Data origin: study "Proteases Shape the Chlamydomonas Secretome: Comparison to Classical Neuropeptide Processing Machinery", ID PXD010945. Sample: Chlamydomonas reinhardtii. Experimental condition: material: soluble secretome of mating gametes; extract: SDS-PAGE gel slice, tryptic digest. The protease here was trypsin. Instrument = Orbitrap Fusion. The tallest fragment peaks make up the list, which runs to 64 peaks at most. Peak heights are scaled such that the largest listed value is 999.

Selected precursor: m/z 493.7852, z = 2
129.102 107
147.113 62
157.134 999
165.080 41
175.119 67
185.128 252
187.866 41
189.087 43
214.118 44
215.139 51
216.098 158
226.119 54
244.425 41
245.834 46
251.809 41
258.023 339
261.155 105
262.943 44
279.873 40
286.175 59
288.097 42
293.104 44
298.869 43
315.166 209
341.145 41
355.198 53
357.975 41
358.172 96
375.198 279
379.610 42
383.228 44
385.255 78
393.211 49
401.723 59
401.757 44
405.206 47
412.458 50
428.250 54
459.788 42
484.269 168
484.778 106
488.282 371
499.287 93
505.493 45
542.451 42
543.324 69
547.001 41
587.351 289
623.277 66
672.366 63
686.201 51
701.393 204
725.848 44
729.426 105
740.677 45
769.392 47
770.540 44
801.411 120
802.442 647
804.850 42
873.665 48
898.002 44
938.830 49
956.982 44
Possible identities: {"AITNVINNK": "confident, 99%"}
Mods: none | Molecular formula: C42H75N13O14 | Calculated mass: 985.5556 Da | Intensity explained: 62% | Backbone bonds with an ion: 7 of 8 | Protein match: Adrenodoxin reductase (EZY10, A2PZC1) | Position in protein: 190-198 | Species: Chlamydomonas reinhardtii | Neutral mass: 985.556 Da | Stretches of unproven order: A1-I2
Fragment matches: a2 = 157.134, y7 = 802.442, y4 = 488.282, y5 = 587.351, y3 = 375.198, b2 = 185.128, internal TNV = 315.166, y6 = 701.393, internal TN = 216.098, y1-H2O = 129.102, precursor-H2O++ = 484.778, y2 = 261.155, y3-NH3 = 358.172, b5 = 499.287, y1 = 147.113, b3 = 286.175, y7++ = 401.723, internal ITNV = 428.250, internal IT = 215.139, y7-NH3++ = 393.211, internal NV = 214.118